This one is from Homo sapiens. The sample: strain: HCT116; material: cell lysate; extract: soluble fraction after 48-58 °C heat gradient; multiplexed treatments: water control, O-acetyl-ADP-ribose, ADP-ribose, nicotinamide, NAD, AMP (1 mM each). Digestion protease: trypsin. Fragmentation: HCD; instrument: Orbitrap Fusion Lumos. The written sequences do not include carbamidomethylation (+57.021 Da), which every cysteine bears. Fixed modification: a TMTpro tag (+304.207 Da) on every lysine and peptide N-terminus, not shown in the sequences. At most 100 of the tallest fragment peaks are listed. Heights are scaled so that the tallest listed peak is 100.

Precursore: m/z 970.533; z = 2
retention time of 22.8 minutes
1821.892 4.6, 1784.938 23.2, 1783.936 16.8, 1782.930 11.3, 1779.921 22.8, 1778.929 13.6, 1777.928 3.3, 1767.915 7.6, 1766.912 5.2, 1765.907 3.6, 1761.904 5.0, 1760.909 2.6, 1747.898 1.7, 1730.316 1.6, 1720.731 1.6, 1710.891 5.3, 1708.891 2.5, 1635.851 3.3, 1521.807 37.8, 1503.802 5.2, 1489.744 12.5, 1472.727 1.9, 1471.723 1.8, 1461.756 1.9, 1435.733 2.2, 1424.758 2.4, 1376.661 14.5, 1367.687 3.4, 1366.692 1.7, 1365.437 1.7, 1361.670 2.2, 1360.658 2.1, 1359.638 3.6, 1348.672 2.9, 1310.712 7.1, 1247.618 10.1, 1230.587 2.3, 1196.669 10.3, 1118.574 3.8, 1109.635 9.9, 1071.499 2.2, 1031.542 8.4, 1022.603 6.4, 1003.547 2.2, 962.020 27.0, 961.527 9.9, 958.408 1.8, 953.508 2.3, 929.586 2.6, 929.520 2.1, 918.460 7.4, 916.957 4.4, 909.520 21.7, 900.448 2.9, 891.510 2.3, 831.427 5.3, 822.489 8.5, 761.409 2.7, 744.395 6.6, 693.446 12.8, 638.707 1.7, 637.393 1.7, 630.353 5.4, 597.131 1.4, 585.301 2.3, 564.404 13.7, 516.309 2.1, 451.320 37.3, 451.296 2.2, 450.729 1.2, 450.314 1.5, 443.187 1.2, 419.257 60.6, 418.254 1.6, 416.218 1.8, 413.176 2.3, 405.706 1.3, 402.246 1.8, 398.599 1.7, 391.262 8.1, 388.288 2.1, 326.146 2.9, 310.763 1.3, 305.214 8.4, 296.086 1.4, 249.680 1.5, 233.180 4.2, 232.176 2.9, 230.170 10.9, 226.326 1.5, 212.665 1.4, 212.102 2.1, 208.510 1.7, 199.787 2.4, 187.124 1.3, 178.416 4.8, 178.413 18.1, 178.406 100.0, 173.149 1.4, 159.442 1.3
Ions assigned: 451.320 y(1); 564.404 y(2); 693.446 y(3); 822.489 y(4); 909.520 y(5); 1022.603 y(6); 1109.635 y(7); 1196.669 y(8); 1310.712 y(9); 1424.758 y(10); 1521.807 y(11); 761.409 y(11)++; 419.257 b(1); 516.309 b(2); 630.353 b(3); 744.395 b(4); 831.427 b(5); 918.460 b(6); 1031.542 b(7); 1118.574 b(8); 1247.618 b(9); 1376.661 b(10); 1489.744 b(11); 891.510 y(5)-H2O; 1503.802 y(11)-H2O; 900.448 b(6)-H2O; 1230.587 b(9)-NH3; 1359.638 b(10)-NH3; 1471.723 b(11)-H2O; 1472.727 b(11)-NH3; 391.262 a(1); 1003.547 a(7); 1348.672 a(10); 1461.756 a(11); 961.527 p-H2O++; 962.020 p-NH3++; 212.102 int PN; 326.146 int PNN; 413.176 int PNNS; 305.214 cleaved tag
Peptide call: NPNNSSLSEEIK, 99%
PTMs: only the fixed ones
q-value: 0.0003
Source protein: Ferry endosomal RAB5 effector complex subunit 3 (FERRY3, Q9NQ89)
Taxon: Homo sapiens
Observed mass: 1939.051 Da
Order not fixed by the main ion series: none